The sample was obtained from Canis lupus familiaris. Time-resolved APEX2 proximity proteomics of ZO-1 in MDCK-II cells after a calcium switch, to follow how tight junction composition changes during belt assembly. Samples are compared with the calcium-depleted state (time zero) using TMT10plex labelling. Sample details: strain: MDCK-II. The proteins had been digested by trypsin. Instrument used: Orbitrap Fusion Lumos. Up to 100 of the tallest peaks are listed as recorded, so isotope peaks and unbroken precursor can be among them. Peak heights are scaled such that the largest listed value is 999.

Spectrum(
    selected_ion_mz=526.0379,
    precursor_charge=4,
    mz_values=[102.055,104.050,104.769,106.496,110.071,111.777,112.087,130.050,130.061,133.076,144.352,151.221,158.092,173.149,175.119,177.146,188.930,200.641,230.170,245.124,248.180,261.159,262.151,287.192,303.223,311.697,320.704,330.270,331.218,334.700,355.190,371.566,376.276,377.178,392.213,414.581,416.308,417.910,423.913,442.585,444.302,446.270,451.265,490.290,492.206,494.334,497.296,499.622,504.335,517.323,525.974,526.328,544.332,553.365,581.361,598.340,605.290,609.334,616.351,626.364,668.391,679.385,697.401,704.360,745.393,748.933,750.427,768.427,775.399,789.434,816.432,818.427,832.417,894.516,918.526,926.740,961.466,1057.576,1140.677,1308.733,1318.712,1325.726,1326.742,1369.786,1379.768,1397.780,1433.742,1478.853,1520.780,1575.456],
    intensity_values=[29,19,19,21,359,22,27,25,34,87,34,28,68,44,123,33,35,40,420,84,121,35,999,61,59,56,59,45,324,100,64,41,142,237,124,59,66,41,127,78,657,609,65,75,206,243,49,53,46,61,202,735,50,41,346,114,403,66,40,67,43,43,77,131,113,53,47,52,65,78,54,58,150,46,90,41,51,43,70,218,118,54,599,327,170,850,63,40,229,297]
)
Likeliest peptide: [TMT6plex]-TLHSDK[TMT6plex]EGAVLDDSR, 99%
Modifications: a TMT 6/10/11-plex tag on the N-terminus and a TMT 6/10/11-plex tag on K6
Mass error: +0.4 ppm
Matched intensity: 63%
Bond coverage: 14 of 14
From protein: peptidylprolyl isomerase (AIP, A0A8C0S8A4)
Identified fragments: 175.119: y1, 262.151: y2, 377.178: y3, 492.206: y4, 605.290: y5, 704.360: y6, 775.399: y7, 832.417: y8, 961.466: y9, 1318.712: y10, 1433.742: y11, 1520.780: y12, 331.218: b1, 444.302: b2, 581.361: b3, 668.391: b4, 334.700: b4 2+, 392.213: b5 2+, 1140.677: b6, 423.913: b7 3+, 1326.742: b8, 1397.780: b9, 748.933: b10 2+, 499.622: b10 3+, 158.092: y1-NH3, 245.124: y2-NH3, 626.364: b7-H2O 2+, 1308.733: b8-H2O, 1379.768: b9-H2O, 303.223: a1, 416.308: a2, 553.365: a3, 1369.786: a9, 544.332: internal-K[TMT6plex]EG, 102.055: E immonium, 110.071: H immonium, 112.087: R-NH3 immonium, 230.170: cleaved tag